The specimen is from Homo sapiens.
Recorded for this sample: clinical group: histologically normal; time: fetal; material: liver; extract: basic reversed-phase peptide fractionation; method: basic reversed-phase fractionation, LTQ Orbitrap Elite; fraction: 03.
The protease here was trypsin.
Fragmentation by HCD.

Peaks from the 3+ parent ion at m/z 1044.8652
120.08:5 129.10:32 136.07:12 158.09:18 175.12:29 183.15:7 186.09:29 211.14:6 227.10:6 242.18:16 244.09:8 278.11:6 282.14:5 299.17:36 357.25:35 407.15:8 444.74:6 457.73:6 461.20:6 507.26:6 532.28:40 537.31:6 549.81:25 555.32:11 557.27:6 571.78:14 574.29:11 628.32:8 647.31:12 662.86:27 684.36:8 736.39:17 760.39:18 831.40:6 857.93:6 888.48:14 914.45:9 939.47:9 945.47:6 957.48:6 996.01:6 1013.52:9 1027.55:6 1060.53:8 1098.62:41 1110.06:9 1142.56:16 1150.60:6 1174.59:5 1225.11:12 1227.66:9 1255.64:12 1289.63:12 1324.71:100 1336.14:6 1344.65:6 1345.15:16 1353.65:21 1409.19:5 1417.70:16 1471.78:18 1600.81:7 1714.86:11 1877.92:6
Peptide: NALKQETEVELYNEFPEPIKLDKNDR
Probability: 0.99
Modifications: none
Elemental formula: C138H218N36O47
Matched intensity: 87%
Cleavages seen: 21 of 25
Measured neutral mass: 3131.574 Da
Order not fixed by the main ion series: N1-A2, P18-I19, K23-D25
Assignments: 175.12 -> y1, 532.28 -> y4, 647.31 -> y5, 760.39 -> y6, 888.48 -> y7, 444.74 -> y7++, 1098.62 -> y9, 549.81 -> y9++, 1227.66 -> y10, 1324.71 -> y11, 662.86 -> y11++, 1471.78 -> y12, 736.39 -> y12++, 1600.81 -> y13, 1714.86 -> y14, 857.93 -> y14++, 1877.92 -> y15, 939.47 -> y15++, 996.01 -> y16++, 1060.53 -> y17++, 1110.06 -> y18++, 1174.59 -> y19++, 1225.11 -> y20++, 1289.63 -> y21++, 1353.65 -> y22++, 1417.70 -> y23++, 945.47 -> y23+++, 186.09 -> b2, 299.17 -> b3, 555.32 -> b5, 684.36 -> b6, 914.45 -> b8, 457.73 -> b8++, 1013.52 -> b9, 507.26 -> b9++, 1142.56 -> b10, 571.78 -> b10++, 1255.64 -> b11, 628.32 -> b11++, 831.40 -> b14++, 1344.65 -> y22-H2O++, 1345.15 -> y22-NH3++, 1409.19 -> y23-NH3++, 282.14 -> b3-NH3, 537.31 -> b5-H2O, 158.09 -> a2, 183.15 -> int PI-CO, 211.14 -> int PI, 227.10 -> int PE, 242.18 -> int LK, 244.09 -> int NE, 278.11 -> int YN, 407.15 -> int YNE, 120.08 -> Imm-F, 136.07 -> Imm-Y